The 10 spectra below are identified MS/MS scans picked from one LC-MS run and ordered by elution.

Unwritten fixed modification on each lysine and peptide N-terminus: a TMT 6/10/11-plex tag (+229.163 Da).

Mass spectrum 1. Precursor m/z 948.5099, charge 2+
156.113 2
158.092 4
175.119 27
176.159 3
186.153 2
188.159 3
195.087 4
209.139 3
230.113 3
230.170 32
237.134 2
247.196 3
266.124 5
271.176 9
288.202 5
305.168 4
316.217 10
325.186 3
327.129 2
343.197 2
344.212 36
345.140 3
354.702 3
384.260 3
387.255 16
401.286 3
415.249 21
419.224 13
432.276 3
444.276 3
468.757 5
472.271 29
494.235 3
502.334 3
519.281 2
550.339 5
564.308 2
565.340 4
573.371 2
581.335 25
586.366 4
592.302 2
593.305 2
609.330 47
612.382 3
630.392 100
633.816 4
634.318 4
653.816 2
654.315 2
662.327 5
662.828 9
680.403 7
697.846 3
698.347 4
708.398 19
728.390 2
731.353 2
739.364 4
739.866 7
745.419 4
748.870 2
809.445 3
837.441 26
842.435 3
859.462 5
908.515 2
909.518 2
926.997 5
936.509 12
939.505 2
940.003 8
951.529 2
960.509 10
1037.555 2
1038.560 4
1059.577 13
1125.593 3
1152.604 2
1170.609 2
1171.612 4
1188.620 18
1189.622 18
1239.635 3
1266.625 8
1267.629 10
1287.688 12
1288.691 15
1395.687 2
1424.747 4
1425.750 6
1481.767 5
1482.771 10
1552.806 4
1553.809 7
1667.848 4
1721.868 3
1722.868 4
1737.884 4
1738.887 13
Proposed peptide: NAGHVEVTNDGATILR
Chance of being right: 99%
Runners-up: none
Theoretical neutral mass: 1895.0064 Da
Protein: T-complex protein 1 subunit beta (CCT2, Q9W392)
Organism: Drosophila melanogaster
Peak annotations:
175.119 → y1
288.202 → y2
401.286 → y3
502.334 → y4
573.371 → y5
630.392 → y6
745.419 → y7
859.462 → y8
960.509 → y9
1059.577 → y10
1188.620 → y11
1287.688 → y12
1424.747 → y13
1481.767 → y14
1552.806 → y15
344.212 → b1
415.249 → b2
472.271 → b3
609.330 → b4
708.398 → b5
837.441 → b6
936.509 → b7
1037.555 → b8
519.281 → b8^2
1266.625 → b10
633.816 → b10^2
662.327 → b11^2
697.846 → b12^2
158.092 → y1-NH3
271.176 → y2-NH3
384.260 → y3-NH3
612.382 → y6-H2O
728.390 → y7-NH3
842.435 → y8-NH3
1170.609 → y11-H2O
592.302 → b4-NH3
653.816 → b11-NH3^2
739.364 → b13-H2O^2
316.217 → a1
387.255 → a2
444.276 → a3
581.335 → a4
680.403 → a5
809.445 → a6
908.515 → a7
939.505 → prec-H2O^2
940.003 → prec-NH3^2
195.087 → internal GH
209.139 → internal HV-CO
230.113 → internal GAT
237.134 → internal HV
266.124 → internal AGH
343.197 → internal GATI
345.140 → internal DGAT
230.170 → tag ion
634.318 → b10^2+i
654.315 → b11-NH3^2+i
698.347 → b12^2+i
909.518 → a7+i
1189.622 → y11+i
1267.629 → b10+i
1288.691 → y12+i
1425.750 → y13+i
1553.809 → y15+i

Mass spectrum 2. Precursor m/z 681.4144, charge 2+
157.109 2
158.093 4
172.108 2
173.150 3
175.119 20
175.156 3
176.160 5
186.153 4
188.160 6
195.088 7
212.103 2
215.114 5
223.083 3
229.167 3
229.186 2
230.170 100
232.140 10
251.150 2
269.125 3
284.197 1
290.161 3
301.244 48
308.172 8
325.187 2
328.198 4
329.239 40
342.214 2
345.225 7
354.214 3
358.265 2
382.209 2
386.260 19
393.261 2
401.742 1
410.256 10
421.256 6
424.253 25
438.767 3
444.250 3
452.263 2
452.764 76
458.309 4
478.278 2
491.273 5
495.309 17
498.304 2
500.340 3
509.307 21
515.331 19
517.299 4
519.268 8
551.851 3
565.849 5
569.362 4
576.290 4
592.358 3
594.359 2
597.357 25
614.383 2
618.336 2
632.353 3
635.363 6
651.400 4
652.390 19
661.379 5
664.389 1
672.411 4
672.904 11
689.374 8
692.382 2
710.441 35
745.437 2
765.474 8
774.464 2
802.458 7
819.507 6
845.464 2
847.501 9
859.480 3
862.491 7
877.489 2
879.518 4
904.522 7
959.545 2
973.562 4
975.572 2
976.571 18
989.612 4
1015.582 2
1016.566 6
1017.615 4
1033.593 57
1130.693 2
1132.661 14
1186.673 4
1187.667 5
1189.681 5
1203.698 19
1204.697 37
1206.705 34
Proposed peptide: VGPNLHGLIGR
Chance of being right: 99%
Runners-up: none
Theoretical neutral mass: 1360.8142 Da
Protein: Cytochrome c-2 (Cyt-c-p, P84029)
Organism: Drosophila melanogaster
Peak annotations:
175.119 → y1
232.140 → y2
345.225 → y3
458.309 → y4
515.331 → y5
652.390 → y6
765.474 → y7
879.518 → y8
976.571 → y9
1033.593 → y10
517.299 → y10^2
329.239 → b1
386.260 → b2
597.357 → b4
710.441 → b5
847.501 → b6
424.253 → b6^2
904.522 → b7
452.764 → b7^2
1017.615 → b8
509.307 → b8^2
1130.693 → b9
565.849 → b9^2
594.359 → b10^2
157.109 → y1-H2O
158.093 → y1-NH3
215.114 → y2-NH3
328.198 → y3-NH3
498.304 → y5-NH3
635.363 → y6-NH3
862.491 → y8-NH3
959.545 → y9-NH3
1016.566 → y10-NH3
444.250 → b7-NH3^2
301.244 → a1
358.265 → a2
569.362 → a4
819.507 → a6
989.612 → a8
672.411 → prec-H2O^2
672.904 → prec-NH3^2
195.088 → internal HG
212.103 → internal PN
251.150 → internal LH
269.125 → internal GPN
284.197 → internal GLI
308.172 → internal LHG
325.187 → internal PNL
382.209 → internal GPNL
421.256 → internal LHGL
519.268 → internal PNLHG
632.353 → internal PNLHGL
230.170 → tag ion

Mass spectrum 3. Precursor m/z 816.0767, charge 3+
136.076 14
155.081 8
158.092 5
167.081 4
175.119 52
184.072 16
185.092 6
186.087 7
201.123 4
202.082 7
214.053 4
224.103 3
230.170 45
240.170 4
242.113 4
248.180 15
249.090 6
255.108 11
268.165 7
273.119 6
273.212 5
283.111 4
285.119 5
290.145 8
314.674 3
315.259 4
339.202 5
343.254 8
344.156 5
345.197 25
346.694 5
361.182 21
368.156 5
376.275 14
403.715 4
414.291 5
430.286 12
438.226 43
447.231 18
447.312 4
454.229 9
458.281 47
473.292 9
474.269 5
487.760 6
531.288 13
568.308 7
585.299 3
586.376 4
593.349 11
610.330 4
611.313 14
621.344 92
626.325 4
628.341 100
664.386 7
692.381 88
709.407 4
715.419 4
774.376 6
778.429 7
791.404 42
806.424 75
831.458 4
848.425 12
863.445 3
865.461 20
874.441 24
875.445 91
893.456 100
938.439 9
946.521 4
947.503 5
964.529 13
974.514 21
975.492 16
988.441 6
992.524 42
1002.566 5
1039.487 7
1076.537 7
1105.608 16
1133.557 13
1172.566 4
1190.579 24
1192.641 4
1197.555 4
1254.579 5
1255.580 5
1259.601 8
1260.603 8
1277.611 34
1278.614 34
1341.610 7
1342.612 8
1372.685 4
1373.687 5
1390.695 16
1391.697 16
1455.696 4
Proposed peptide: DLYANSVLSGGTTM[+15.9949]YPGIADR
Chance of being right: 99%
Runners-up: none
Theoretical neutral mass: 2445.2049 Da
Protein: Actin, indirect flight muscle (Act88F, P83967)
Organism: Drosophila melanogaster
Peak annotations:
175.119 → y1
290.145 → y2
361.182 → y3
474.269 → y4
531.288 → y5
628.341 → y6
314.674 → y6^2
791.404 → y7
938.439 → y8
1039.487 → y9
1197.555 → y11
1254.579 → y12
1341.610 → y13
345.197 → b1
458.281 → b2
621.344 → b3
692.381 → b4
806.424 → b5
893.456 → b6
992.524 → b7
1105.608 → b8
1192.641 → b9
158.092 → y1-NH3
273.119 → y2-NH3
344.156 → y3-NH3
610.330 → y6-H2O
611.313 → y6-NH3
774.376 → y7-NH3
874.441 → y8-CH4SO
1076.537 → y10-CH4SO
1133.557 → y11-CH4SO
1190.579 → y12-CH4SO
1277.611 → y13-CH4SO
875.445 → b6-H2O
974.514 → b7-H2O
975.492 → b7-NH3
1390.695 → b12-NH3
430.286 → a2
593.349 → a3
664.386 → a4
778.429 → a5
865.461 → a6
964.529 → a7
155.081 → internal PG
184.072 → internal NS-H2O
186.087 → internal AN
201.123 → internal LS
202.082 → internal NS
249.090 → internal TM[+15.9949]
268.165 → internal PGI
339.202 → internal PGIA
454.229 → internal PGIAD
136.076 → immonium Y
230.170 → tag ion
1255.580 → y12+i
1278.614 → y13-CH4SO+i
1342.612 → y13+i
1391.697 → b12-NH3+i

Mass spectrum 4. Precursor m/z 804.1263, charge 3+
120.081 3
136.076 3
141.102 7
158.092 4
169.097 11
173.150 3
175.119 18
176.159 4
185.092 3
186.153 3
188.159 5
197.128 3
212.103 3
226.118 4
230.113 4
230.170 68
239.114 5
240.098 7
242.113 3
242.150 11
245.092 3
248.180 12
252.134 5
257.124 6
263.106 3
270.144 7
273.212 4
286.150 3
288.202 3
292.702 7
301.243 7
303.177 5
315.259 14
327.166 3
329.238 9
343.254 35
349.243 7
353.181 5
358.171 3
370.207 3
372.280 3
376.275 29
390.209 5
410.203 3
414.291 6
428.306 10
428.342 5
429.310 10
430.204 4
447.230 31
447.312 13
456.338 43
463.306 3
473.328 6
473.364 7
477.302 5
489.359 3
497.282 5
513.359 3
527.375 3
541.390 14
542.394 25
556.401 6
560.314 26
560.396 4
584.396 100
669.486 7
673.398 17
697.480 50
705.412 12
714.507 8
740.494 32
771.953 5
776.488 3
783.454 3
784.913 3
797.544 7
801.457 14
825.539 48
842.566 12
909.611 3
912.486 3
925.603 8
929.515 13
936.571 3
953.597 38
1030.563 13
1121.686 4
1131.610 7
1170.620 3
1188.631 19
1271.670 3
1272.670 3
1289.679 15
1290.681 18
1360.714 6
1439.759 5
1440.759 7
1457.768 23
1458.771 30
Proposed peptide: IIQLQQPATGTTQQIIGSGAR
Chance of being right: 99%
Runners-up: none
Theoretical neutral mass: 2409.3543 Da
Peak annotations:
175.119 → y1
303.177 → y3
390.209 → y4
447.230 → y5
560.314 → y6
673.398 → y7
801.457 → y8
929.515 → y9
1030.563 → y10
1131.610 → y11
1188.631 → y12
1289.679 → y13
1360.714 → y14
1457.768 → y15
343.254 → b1
456.338 → b2
584.396 → b3
697.480 → b4
825.539 → b5
953.597 → b6
1121.686 → b8
158.092 → y1-NH3
286.150 → y3-NH3
430.204 → y5-NH3
912.486 → y9-NH3
1170.620 → y12-H2O
1271.670 → y13-H2O
1439.759 → y15-H2O
936.571 → b6-NH3
315.259 → a1
428.342 → a2
556.401 → a3
669.486 → a4
797.544 → a5
925.603 → a6
141.102 → internal PA-CO
169.097 → internal PA
212.103 → internal TQ-H2O
226.118 → internal QP
230.113 → internal TQ
242.150 → internal IQ
252.134 → internal PAT-H2O
257.124 → internal QQ
270.144 → internal PAT
327.166 → internal PATG
358.171 → internal TQQ
370.207 → internal QLQ
230.170 → tag ion
1272.670 → y13-H2O+i
1290.681 → y13+i
1440.759 → y15-H2O+i
1458.771 → y15+i

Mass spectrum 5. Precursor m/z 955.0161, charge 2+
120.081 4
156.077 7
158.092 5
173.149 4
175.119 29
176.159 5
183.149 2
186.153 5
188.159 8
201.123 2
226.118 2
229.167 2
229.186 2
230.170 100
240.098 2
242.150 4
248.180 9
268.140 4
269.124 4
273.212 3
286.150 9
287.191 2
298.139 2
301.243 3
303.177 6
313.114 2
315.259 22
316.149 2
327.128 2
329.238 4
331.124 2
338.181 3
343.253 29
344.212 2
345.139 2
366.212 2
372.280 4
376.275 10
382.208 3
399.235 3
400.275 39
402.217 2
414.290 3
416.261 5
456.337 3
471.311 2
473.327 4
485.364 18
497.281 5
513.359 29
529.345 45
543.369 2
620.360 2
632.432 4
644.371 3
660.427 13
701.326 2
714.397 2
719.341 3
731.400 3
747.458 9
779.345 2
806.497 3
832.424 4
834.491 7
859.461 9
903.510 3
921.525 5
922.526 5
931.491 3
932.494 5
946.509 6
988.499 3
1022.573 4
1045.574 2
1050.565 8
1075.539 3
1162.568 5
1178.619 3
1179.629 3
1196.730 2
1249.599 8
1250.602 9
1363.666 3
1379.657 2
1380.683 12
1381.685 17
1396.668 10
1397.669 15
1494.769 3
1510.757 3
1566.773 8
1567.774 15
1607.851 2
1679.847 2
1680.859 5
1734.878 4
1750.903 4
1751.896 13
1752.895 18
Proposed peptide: LGIFSSSEQSDILQR
Chance of being right: 99%
Runners-up: none
Theoretical neutral mass: 1908.0155 Da
Protein: Inositol polyphosphate 1-phosphatase (Ipp, O76455)
Organism: Drosophila melanogaster
Peak annotations:
175.119 → y1
303.177 → y2
416.261 → y3
529.345 → y4
644.371 → y5
731.400 → y6
859.461 → y7
988.499 → y8
1075.539 → y9
1162.568 → y10
1249.599 → y11
1396.668 → y12
1566.773 → y14
343.253 → b1
400.275 → b2
513.359 → b3
660.427 → b4
747.458 → b5
834.491 → b6
921.525 → b7
1050.565 → b8
1178.619 → b9
1380.683 → b11
158.092 → y1-NH3
286.150 → y2-NH3
399.235 → y3-NH3
903.510 → b7-H2O
1363.666 → b11-NH3
315.259 → a1
372.280 → a2
485.364 → a3
632.432 → a4
806.497 → a6
1022.573 → a8
242.150 → internal LQ
298.139 → internal SDI-H2O
313.114 → internal QSD-H2O
316.149 → internal SDI
327.128 → internal SEQ-H2O
331.124 → internal QSD
345.139 → internal SEQ
120.081 → immonium F
230.170 → tag ion
922.526 → b7+i
1179.629 → b9+i
1250.602 → y11+i
1381.685 → b11+i
1397.669 → y12+i
1567.774 → y14+i

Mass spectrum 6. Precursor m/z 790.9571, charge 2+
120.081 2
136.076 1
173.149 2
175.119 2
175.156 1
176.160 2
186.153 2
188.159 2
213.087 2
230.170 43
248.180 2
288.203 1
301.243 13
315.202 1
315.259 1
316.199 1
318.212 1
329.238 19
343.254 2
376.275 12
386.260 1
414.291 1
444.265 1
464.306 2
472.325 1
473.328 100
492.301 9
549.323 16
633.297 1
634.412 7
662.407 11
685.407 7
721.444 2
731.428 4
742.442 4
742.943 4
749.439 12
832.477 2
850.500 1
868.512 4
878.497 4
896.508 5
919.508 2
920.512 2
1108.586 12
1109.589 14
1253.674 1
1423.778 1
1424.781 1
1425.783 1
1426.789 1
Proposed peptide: VYGISFPDPK
Chance of being right: 99%
Runners-up: none
Theoretical neutral mass: 1579.9016 Da
Protein: threonine--tRNA ligase (ThrRS, Q8MRL7)
Organism: Drosophila melanogaster
Peak annotations:
376.275 → y1
473.328 → y2
685.407 → y4
832.477 → y5
919.508 → y6
329.238 → b1
492.301 → b2
549.323 → b3
662.407 → b4
749.439 → b5
896.508 → b6
1108.586 → b8
731.428 → b5-H2O
878.497 → b6-H2O
301.243 → a1
464.306 → a2
634.412 → a4
721.444 → a5
868.512 → a6
213.087 → internal PD
120.081 → immonium F
136.076 → immonium Y
230.170 → tag ion
920.512 → y6+i
1109.589 → b8+i

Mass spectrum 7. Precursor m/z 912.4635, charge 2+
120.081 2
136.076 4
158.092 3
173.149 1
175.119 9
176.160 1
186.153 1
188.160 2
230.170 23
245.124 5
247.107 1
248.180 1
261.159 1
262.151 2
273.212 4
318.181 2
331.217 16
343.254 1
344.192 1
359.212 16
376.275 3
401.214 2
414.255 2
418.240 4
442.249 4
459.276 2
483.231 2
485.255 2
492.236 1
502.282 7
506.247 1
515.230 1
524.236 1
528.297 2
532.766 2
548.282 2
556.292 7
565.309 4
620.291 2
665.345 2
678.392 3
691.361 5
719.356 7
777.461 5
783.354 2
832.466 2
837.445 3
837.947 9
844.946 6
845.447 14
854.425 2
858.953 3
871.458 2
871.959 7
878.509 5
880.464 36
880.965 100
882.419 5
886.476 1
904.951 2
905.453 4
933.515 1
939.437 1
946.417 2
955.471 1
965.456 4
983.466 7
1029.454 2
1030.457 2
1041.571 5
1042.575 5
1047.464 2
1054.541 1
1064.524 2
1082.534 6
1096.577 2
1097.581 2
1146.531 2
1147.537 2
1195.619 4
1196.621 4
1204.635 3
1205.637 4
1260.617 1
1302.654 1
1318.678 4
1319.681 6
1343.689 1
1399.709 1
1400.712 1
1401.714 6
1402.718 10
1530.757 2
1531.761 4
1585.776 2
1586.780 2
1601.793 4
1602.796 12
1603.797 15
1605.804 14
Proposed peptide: EM[+15.9949]NYYTVLFGVSR
Chance of being right: 99%
Runners-up: none
Theoretical neutral mass: 1822.9127 Da
Peak annotations:
175.119 → y1
262.151 → y2
418.240 → y4
565.309 → y5
678.392 → y6
777.461 → y7
878.509 → y8
1041.571 → y9
1204.635 → y10
1318.678 → y11
359.212 → b1
506.247 → b2
620.291 → b3
783.354 → b4
946.417 → b5
1047.464 → b6
1146.531 → b7
158.092 → y1-NH3
245.124 → y2-NH3
344.192 → y3-NH3
401.214 → y4-NH3
548.282 → y5-NH3
1401.714 → y12-CH4SO
442.249 → b2-CH4SO
556.292 → b3-CH4SO
719.356 → b4-CH4SO
882.419 → b5-CH4SO
983.466 → b6-CH4SO
1029.454 → b6-H2O
1082.534 → b7-CH4SO
1195.619 → b8-CH4SO
1399.709 → b10-CH4SO
331.217 → a1
880.464 → prec-CH4SO^2
318.181 → internal LFG
120.081 → immonium F
136.076 → immonium Y
230.170 → tag ion
1030.457 → b6-H2O+i
1042.575 → y9+i
1147.537 → b7+i
1196.621 → b8-CH4SO+i
1205.637 → y10+i
1319.681 → y11+i
1400.712 → b10-CH4SO+i
1402.718 → y12-CH4SO+i

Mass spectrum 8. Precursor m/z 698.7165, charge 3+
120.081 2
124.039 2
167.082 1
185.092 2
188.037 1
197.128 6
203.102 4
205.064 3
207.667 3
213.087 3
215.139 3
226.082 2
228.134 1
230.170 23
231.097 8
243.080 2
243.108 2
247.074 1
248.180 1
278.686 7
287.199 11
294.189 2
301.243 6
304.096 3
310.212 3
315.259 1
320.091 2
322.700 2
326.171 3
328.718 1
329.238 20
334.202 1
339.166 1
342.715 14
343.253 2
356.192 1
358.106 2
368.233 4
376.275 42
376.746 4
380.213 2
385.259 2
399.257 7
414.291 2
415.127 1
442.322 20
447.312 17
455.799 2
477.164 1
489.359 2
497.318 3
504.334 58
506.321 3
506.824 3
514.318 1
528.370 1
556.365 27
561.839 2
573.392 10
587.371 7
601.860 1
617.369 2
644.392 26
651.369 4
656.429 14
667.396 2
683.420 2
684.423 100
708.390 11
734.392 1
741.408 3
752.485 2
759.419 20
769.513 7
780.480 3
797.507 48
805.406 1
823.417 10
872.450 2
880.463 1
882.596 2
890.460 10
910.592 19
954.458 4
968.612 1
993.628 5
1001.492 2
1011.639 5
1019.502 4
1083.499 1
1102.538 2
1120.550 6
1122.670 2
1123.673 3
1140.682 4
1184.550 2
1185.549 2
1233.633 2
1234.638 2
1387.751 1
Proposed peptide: VINQILTEMDGM[+15.9949]GAK
Chance of being right: 99%
Runners-up: none
Theoretical neutral mass: 2093.1266 Da
Peak annotations:
376.275 → y1
447.312 → y2
504.334 → y3
651.369 → y4
708.390 → y5
823.417 → y6
954.458 → y7
1083.499 → y8
1184.550 → y9
329.238 → b1
442.322 → b2
556.365 → b3
684.423 → b4
797.507 → b5
910.592 → b6
1011.639 → b7
1140.682 → b8
587.371 → y4-CH4SO
644.392 → y5-CH4SO
759.419 → y6-CH4SO
805.406 → y6-H2O
890.460 → y7-CH4SO
1019.502 → y8-CH4SO
1120.550 → y9-CH4SO
1233.633 → y10-CH4SO
667.396 → b4-NH3
780.480 → b5-NH3
993.628 → b7-H2O
1122.670 → b8-H2O
301.243 → a1
528.370 → a3
656.429 → a4
769.513 → a5
882.596 → a6
197.128 → internal LT-H2O
203.102 → internal TE-CO
205.064 → internal GM[+15.9949]
213.087 → internal TE-H2O
215.139 → internal LT
228.134 → internal IN
231.097 → internal TE
243.108 → internal NQ
247.074 → internal MD
304.096 → internal MDG
320.091 → internal DGM[+15.9949]
356.192 → internal INQ
477.164 → internal TEMD
230.170 → tag ion
1123.673 → b8-H2O+i
1185.549 → y9+i
1234.638 → y10-CH4SO+i

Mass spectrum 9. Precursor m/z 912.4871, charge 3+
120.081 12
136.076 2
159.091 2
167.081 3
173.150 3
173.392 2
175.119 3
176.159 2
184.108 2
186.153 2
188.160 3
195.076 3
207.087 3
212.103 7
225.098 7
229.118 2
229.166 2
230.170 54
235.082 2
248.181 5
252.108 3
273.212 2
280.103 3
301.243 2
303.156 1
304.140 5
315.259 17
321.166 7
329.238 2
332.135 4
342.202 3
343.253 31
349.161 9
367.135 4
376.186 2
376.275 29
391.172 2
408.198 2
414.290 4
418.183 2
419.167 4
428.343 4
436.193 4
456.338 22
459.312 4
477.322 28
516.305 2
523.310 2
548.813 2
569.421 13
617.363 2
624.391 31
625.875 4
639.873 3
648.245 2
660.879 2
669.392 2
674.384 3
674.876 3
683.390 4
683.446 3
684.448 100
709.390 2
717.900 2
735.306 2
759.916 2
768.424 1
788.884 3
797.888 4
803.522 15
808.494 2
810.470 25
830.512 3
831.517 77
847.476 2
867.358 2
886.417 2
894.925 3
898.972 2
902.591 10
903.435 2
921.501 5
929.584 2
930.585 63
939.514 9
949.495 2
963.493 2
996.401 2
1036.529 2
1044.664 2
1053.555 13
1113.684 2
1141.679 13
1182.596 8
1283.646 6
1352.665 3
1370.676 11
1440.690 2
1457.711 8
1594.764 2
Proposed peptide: IILDFVPNHSSTENEWFTK
Chance of being right: 99%
Runners-up: none
Theoretical neutral mass: 2734.4372 Da
Protein: Maltase A1 (Mal-A1, P07190)
Organism: Drosophila melanogaster
Peak annotations:
376.275 → y1
477.322 → y2
624.391 → y3
810.470 → y4
939.514 → y5
1053.555 → y6
1182.596 → y7
1283.646 → y8
1370.676 → y9
1457.711 → y10
1594.764 → y11
797.888 → y11^2
903.435 → y13^2
343.253 → b1
456.338 → b2
569.421 → b3
684.448 → b4
831.517 → b5
930.585 → b6
1141.679 → b8
639.873 → b9^2
683.390 → b10^2
898.972 → b14^2
963.493 → b15^2
459.312 → y2-H2O
921.501 → y5-H2O
1036.529 → y6-NH3
1352.665 → y9-H2O
1440.690 → y10-NH3
788.884 → y11-H2O^2
894.925 → y13-NH3^2
674.384 → b10-H2O^2
674.876 → b10-NH3^2
717.900 → b11-H2O^2
768.424 → b12-H2O^2
315.259 → a1
428.343 → a2
803.522 → a5
902.591 → a6
1113.684 → a8
184.108 → internal PN-CO
207.087 → internal HS-H2O
212.103 → internal PN
225.098 → internal HS
229.118 → internal LD
252.108 → internal NH
342.202 → internal ILD
349.161 → internal PNH
376.186 → internal LDF
436.193 → internal PNHS
120.081 → immonium F
159.091 → immonium W
230.170 → tag ion

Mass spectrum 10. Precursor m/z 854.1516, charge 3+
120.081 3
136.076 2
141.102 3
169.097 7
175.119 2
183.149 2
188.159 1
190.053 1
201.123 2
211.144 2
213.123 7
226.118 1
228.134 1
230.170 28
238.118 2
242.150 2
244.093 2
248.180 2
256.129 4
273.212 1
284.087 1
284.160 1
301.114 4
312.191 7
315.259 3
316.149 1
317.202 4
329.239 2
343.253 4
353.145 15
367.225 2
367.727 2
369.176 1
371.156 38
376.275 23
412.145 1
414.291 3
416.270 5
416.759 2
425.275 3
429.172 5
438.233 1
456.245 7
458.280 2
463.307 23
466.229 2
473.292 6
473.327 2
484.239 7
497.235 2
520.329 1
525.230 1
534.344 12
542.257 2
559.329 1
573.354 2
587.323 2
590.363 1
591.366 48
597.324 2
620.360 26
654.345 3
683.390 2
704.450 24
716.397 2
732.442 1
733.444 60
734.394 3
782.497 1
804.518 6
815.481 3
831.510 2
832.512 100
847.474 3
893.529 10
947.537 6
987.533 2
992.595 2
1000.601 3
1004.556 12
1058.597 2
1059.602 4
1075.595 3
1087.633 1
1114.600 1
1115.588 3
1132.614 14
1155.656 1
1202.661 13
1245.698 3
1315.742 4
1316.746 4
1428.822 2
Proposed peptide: SVGFLVPASDLLGAGNELGASK
Chance of being right: 99%
Runners-up: none
Theoretical neutral mass: 2559.4314 Da
Protein: Protein stoned-A (stnA, Q24211)
Organism: Drosophila melanogaster
Peak annotations:
376.275 → y1
463.307 → y2
534.344 → y3
591.366 → y4
704.450 → y5
947.537 → y7
1004.556 → y8
1075.595 → y9
1132.614 → y10
1245.698 → y11
317.202 → b1
416.270 → b2
473.292 → b3
620.360 → b4
733.444 → b5
832.512 → b6
1000.601 → b8
1087.633 → b9
1202.661 → b10
1315.742 → b11
1428.822 → b12
573.354 → y4-H2O
815.481 → y6-H2O
987.533 → y8-NH3
1114.600 → y10-H2O
1115.588 → y10-NH3
804.518 → a6
141.102 → internal PA-CO
169.097 → internal PA
238.118 → internal PAS-H2O
242.150 → internal LGA
244.093 → internal NE
256.129 → internal PAS
301.114 → internal GNE
316.149 → internal SDL
371.156 → internal PASD
484.239 → internal PASDL
597.324 → internal PASDLL
120.081 → immonium F
230.170 → tag ion
1316.746 → b11+i

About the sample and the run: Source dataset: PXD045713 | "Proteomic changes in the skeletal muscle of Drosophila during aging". The material is from Drosophila melanogaster. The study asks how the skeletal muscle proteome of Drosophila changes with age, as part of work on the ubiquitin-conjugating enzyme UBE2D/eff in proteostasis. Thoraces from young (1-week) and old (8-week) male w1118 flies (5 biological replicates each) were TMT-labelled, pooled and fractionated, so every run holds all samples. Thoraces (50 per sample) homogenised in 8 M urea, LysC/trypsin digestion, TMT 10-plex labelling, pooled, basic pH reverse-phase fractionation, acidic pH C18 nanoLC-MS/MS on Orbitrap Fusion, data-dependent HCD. Sample details: run type: fraction series; strain: w1118; material: thorax (skeletal muscle), male; mixed conditions: age 1 week and 8 weeks; fraction: 6. Digestion of the proteins employed trypsin. The spectra come from Orbitrap Fusion, and fragmentation was by HCD.